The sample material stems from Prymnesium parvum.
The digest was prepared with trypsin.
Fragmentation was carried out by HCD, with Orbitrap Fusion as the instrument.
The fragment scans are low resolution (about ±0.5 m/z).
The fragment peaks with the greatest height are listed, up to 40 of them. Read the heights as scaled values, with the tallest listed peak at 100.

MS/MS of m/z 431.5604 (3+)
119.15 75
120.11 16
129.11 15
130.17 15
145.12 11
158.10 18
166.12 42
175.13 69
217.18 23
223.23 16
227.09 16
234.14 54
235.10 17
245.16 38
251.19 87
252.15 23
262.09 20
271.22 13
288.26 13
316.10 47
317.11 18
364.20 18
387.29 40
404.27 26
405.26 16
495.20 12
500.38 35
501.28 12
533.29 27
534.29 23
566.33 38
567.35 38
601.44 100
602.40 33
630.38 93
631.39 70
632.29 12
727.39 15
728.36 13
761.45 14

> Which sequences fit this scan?
IHPFAPPEQTR, probability 99%

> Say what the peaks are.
[(175.13, "y1+"), (404.27, "y3+"), (533.29, "y4+"), (630.38, "y5+"), (316.10, "y5++"), (727.39, "y6+"), (364.20, "y6++"), (251.19, "b2+"), (495.20, "b4+"), (566.33, "b5+"), (158.10, "y1-NH3+"), (500.38, "b9-H2O++"), (223.23, "a2+"), (120.11, "imm. F")]